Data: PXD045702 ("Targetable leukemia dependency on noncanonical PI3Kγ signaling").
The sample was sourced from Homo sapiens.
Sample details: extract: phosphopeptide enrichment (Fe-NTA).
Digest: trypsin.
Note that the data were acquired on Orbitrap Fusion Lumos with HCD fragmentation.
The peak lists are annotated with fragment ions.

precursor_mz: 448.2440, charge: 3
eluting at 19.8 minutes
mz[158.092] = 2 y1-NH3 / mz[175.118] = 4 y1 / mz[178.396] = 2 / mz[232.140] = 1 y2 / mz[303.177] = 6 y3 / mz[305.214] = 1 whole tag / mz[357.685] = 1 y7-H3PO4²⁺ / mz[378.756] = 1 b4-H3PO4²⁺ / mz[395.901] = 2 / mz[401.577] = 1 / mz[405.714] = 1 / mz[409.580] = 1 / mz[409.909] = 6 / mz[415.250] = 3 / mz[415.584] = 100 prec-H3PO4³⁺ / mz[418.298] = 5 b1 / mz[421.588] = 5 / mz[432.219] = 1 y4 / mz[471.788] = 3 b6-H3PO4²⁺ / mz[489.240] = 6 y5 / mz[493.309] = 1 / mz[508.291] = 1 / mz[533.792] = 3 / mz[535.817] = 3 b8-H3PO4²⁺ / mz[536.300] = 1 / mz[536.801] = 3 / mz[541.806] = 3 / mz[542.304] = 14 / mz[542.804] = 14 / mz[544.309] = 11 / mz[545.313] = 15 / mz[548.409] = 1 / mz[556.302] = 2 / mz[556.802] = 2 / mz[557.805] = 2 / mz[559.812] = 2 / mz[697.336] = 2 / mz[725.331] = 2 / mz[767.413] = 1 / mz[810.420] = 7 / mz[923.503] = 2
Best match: [+304.2071]-LLS[+79.9663]RGEAGR
Assignment confidence: high, 99%
Other possibilities: none
Modified residues: a TMTpro tag on the N-terminus and phosphorylation on S3
Precursor mass error: +0.8 ppm
Cleavages seen: 6 of 8
From protein: Zinc finger HIT domain-containing protein 2 (ZNHIT2, Q9UHR6)
Residues: 113-121
Organism: Homo sapiens
Order not fixed by the main ion series: L2-R4